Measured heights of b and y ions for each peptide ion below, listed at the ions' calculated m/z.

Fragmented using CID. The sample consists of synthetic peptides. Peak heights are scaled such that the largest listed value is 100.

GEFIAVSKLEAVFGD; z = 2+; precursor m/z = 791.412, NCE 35
334.140 2 b3
338.135 45 y3
437.203 8 y4
447.224 3 b4
473.274 1 b9(2+)
483.251 1 y9(2+)
508.240 20 y5
518.261 5 b5
537.795 1 b10(2+)
568.303 1 y11(2+)
573.314 9 b11(2+)
617.329 15 b6
622.848 31 b12(2+)
624.845 1 y12(2+)
637.283 9 y6
696.382 35 b13(2+)
698.380 2 y13(2+)
704.361 9 b7
724.893 21 b14(2+)
750.367 9 y7
762.901 6 y14(2+)
832.456 6 b8
878.462 10 y8
945.540 14 b9
965.494 24 y9
1064.562 10 y10
1074.583 47 b10
1135.599 8 y11
1145.620 27 b11
1244.688 100 b12
1248.683 1 y12
1391.757 1 b13
1395.752 1 y13
1448.778 1 b14

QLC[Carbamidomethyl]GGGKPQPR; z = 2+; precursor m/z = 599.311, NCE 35
175.119 9 y1
242.150 3 b2
272.172 21 y2
351.174 30 b7(2+)
370.214 6 y7(2+)
398.725 5 y8(2+)
400.230 34 y3
402.181 9 b3
459.202 26 b4
478.740 100 y9(2+)
497.283 74 y4
516.224 12 b5
535.282 67 y10(2+)
573.245 34 b6
625.378 17 y5
682.399 35 y6
701.340 74 b7
739.421 24 y7
796.442 72 y8
798.393 15 b8
926.451 9 b9
956.473 20 y9
1023.504 6 b10
1069.557 2 y10

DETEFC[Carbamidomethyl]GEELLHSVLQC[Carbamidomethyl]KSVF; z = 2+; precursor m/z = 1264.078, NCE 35
475.167 15 b4
480.282 12 y4
602.811 1 y10(2+)
622.235 10 b5
640.312 33 y5
659.353 1 y11(2+)
768.371 18 y6
774.320 2 b13(2+)
780.416 1 y13(2+)
782.266 8 b6
823.854 3 b14(2+)
839.288 7 b7
873.448 3 y15(2+)
880.396 3 b15(2+)
881.455 43 y7
953.464 21 y16(2+)
968.330 14 b8
980.523 16 y8
1026.998 23 y17(2+)
1067.555 59 y9
1091.519 16 y18(2+)
1097.373 22 b9
1142.043 61 y19(2+)
1204.614 89 y10
1206.564 100 y20(2+)
1210.457 27 b10
1317.698 38 y11
1323.541 21 b11
1430.782 25 y12
1460.600 71 b12
1547.632 28 b13
1559.825 22 y13
1646.700 50 b14
1688.868 5 y14
1745.889 25 y15
1759.784 89 b15
1887.843 70 b16
1905.920 12 y16

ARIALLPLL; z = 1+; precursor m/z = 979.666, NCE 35
341.230 8 b3
342.239 19 y3
412.267 16 b4
455.323 10 y4
525.351 49 b5
568.407 2 y5
638.435 100 b6
639.444 2 y6
735.488 7 b7
752.528 2 y7
848.572 60 b8
908.629 4 y8

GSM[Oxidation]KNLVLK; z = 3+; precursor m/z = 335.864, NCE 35
130.602 4 y2(2+)
145.061 6 b2
210.599 1 b4(2+)
260.197 52 y2
292.096 7 b3
293.700 1 y5(2+)
324.163 62 b6(2+)
357.747 7 y6(2+)
359.265 100 y3
373.697 26 b7(2+)
420.191 5 b4
430.239 5 b8(2+)
431.265 75 y7(2+)
472.349 10 y4
474.781 3 y8(2+)
534.234 5 b5
586.392 1 y5
647.318 6 b6
714.487 1 y6
746.387 1 b7

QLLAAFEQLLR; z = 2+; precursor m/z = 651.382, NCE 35
242.150 11 b2
288.203 18 y2
355.234 20 b3
401.287 13 y3
403.232 1 y6(2+)
426.271 10 b4
438.751 1 y7(2+)
474.269 5 y8(2+)
497.308 9 b5
529.346 26 y4
530.811 14 y9(2+)
587.353 2 y10(2+)
644.377 6 b6
658.388 44 y5
773.419 6 b7
805.457 100 y6
876.494 81 y7
901.478 4 b8
947.531 58 y8
1014.562 9 b9
1060.615 44 y9
1127.646 9 b10
1173.699 1 y10

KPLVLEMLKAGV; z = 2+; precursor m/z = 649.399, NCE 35
226.155 5 b2
246.145 3 y3
339.239 4 b3
374.207 16 y7(2+)
374.240 16 y4
406.241 1 b7(2+)
438.307 16 b4
480.283 1 y9(2+)
487.324 11 y5
526.830 10 b9(2+)
551.392 13 b5
562.349 48 b10(2+)
585.352 20 y11(2+)
590.860 100 b11(2+)
618.364 18 y6
680.434 11 b6
747.407 14 y7
811.475 14 b7
860.491 27 y8
924.559 55 b8
959.559 16 y9
1052.654 19 b9
1072.643 11 y10
1123.691 1 b10
1169.696 16 y11
1180.712 2 b11

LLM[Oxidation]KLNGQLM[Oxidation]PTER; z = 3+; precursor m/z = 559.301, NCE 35
175.119 2 y1
203.108 1 y3(2+)
227.175 10 b2
251.635 5 y4(2+)
251.657 5 b4(2+)
304.162 1 y2
308.199 1 b5(2+)
325.152 6 y5(2+)
365.220 1 b6(2+)
374.211 6 b3
381.694 13 y6(2+)
393.731 1 b7(2+)
405.209 2 y3
457.760 12 b8(2+)
474.234 7 y8(2+)
502.262 90 y4
502.306 90 b4
514.302 15 b9(2+)
531.256 13 y9(2+)
587.798 19 y10(2+)
587.820 19 b10(2+)
615.390 4 b5
636.346 1 b11(2+)
649.297 31 y5
651.845 11 y11(2+)
725.363 100 y12(2+)
729.433 6 b6
751.391 3 b13(2+)
762.381 15 y6
781.905 12 y13(2+)
786.454 3 b7
890.440 2 y7
914.513 8 b8
947.461 2 y8
1027.597 2 b9
1061.504 1 y9
1174.589 2 y10
1174.632 2 b10

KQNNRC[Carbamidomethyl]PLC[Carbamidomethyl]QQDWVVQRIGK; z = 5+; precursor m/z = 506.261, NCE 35
147.113 1 y1
159.113 2 y3(2+)
186.106 1 b3(2+)
201.131 1 y5(3+)
204.134 1 y2
234.154 1 y6(3+)
237.163 1 y4(2+)
243.127 1 b4(2+)
257.161 2 b2
267.176 1 y7(3+)
267.798 1 b6(3+)
300.149 1 b7(3+)
301.193 2 y5(2+)
317.218 1 y3
321.178 6 b5(2+)
329.203 39 y8(3+)
337.843 13 b8(3+)
350.727 11 y6(2+)
367.545 5 y9(3+)
371.204 2 b3
391.187 20 b9(3+)
400.261 40 y7(2+)
401.193 25 b6(2+)
433.873 38 b10(3+)
449.719 25 b7(2+)
452.918 9 y11(3+)
473.319 1 y4
476.559 59 b11(3+)
485.247 3 b4
493.301 47 y8(2+)
506.261 1 y12(3+)
506.261 1 b8(2+)
514.901 28 b12(3+)
550.814 100 y9(2+)
576.307 1 y14(3+)
576.928 14 b13(3+)
586.277 51 b9(2+)
601.378 3 y5
609.951 5 b14(3+)
614.844 69 y10(2+)
629.650 1 y15(3+)
641.348 2 b5
642.974 3 b15(3+)
650.306 32 b10(2+)
678.873 35 y11(2+)
681.684 1 y16(3+)
685.660 2 b16(3+)
700.446 2 y6
714.335 5 b11(2+)
719.698 1 y17(3+)
737.693 1 b17(3+)
757.713 1 y18(3+)
758.888 15 y12(2+)
771.849 12 b12(2+)
775.388 1 b18(3+)
794.395 1 b19(3+)
799.515 1 y7
800.399 1 y19(3+)
801.378 1 b6
815.430 1 y13(2+)
864.888 2 b13(2+)
898.431 1 b7
914.422 1 b14(2+)
985.594 1 y8
1100.621 1 y9
1171.546 1 b9

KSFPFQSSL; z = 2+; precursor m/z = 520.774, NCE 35
216.134 7 b2
219.134 12 y2
230.631 1 b4(2+)
304.166 1 b5(2+)
306.166 26 y3
363.203 59 b3
368.195 7 b6(2+)
411.711 3 b7(2+)
434.225 11 y4
455.227 12 b8(2+)
460.255 8 b4
581.293 9 y5
607.324 19 b5
678.346 100 y6
735.382 62 b6
822.414 22 b7
825.414 11 y7
909.446 35 b8
912.446 1 y8

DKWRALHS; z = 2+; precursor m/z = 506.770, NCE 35
214.119 2 y4(2+)
243.109 5 y2
244.129 6 b2
292.169 3 y5(2+)
329.177 2 b5(2+)
356.193 3 y3
385.209 4 y6(2+)
427.230 1 y4
430.208 6 b3
449.256 100 y7(2+)
454.248 78 b7(2+)
583.331 20 y5
586.310 3 b4
657.347 8 b5
769.410 11 y6
770.431 10 b6
897.505 1 y7
907.490 3 b7

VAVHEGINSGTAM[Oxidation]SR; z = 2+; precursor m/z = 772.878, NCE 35
262.151 1 y2
270.181 1 b3
363.166 1 y7(2+)
407.240 11 b4
409.186 3 y3
420.187 1 y8(2+)
480.223 5 y4
505.240 1 y10(2+)
533.270 1 b11(2+)
536.283 25 b5
569.761 1 y11(2+)
581.271 3 y5
593.304 8 b6
638.291 100 y12(2+)
638.293 100 y6
642.306 1 b13(2+)
685.822 1 b14(2+)
687.825 32 y13(2+)
706.388 24 b7
723.344 11 y14(2+)
725.325 13 y7
820.431 8 b8
839.368 35 y8
907.463 5 b9
952.452 6 y9
964.485 2 b10
1009.473 55 y10
1065.532 3 b11
1136.569 3 b12
1138.516 34 y11
1275.575 6 y12
1283.605 2 b13
1370.637 1 b14
1374.643 1 y13

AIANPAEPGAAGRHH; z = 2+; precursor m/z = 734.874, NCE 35
256.166 1 b3
293.136 1 y2
353.181 1 y7(2+)
370.208 3 b4
401.707 1 y8(2+)
449.237 1 y3
466.228 2 y9(2+)
467.261 1 b5
501.747 1 y10(2+)
506.258 4 y4
538.298 5 b6
550.273 17 y11(2+)
577.295 6 y5
588.810 1 b13(2+)
607.295 15 y12(2+)
642.813 22 y13(2+)
648.332 4 y6
657.339 10 b14(2+)
667.341 21 b7
699.355 1 y14(2+)
764.394 1 b8
802.407 100 y8
821.415 1 b9
892.452 2 b10
931.449 10 y9
963.489 3 b11
1002.486 4 y10
1020.511 1 b12
1099.539 22 y11
1176.612 4 b13
1213.582 1 y12
1284.619 1 y13
1313.671 11 b14